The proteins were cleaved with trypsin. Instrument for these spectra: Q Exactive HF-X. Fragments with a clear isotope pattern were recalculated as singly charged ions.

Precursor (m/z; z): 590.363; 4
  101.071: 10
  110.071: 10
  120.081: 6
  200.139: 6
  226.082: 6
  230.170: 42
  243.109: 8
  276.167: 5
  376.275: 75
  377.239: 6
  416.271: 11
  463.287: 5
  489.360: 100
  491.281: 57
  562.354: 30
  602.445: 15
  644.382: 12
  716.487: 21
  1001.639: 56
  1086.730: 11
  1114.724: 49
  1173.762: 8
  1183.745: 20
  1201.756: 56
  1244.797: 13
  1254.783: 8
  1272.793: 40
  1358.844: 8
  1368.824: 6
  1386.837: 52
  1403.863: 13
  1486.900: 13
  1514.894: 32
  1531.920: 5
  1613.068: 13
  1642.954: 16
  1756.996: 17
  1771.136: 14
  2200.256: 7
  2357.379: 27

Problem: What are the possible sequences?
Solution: [+229.1629]-SVLDK[+229.1629]LSANQQNILK[+229.1629]
Estimated probability: 0.99
Alternatives: none

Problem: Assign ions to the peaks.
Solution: 489.36 [y2] | 376.28 [y1] | 1001.64 [b5] | 1201.76 [b7] | 1386.84 [b9] | 1114.72 [b6] | 230.17 [whole tag] | 1272.79 [b8] | 1514.89 [b10] | 716.49 [y4] | 1183.75 [b7-H2O] | 1757.00 [b12] | 1642.95 [b11] | 602.45 [y3] | 1244.80 [a8] | 1486.90 [a10] | 644.38 [b4] | 1086.73 [a6] | 416.27 [b2] | 101.07 [imm Q] | 1254.78 [b8-H2O] | 1173.76 [a7] | 1358.84 [a9] | 243.11 [int(NQ)] | 1368.82 [b9-H2O]

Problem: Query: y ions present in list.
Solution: y1, y2, y3 and y4.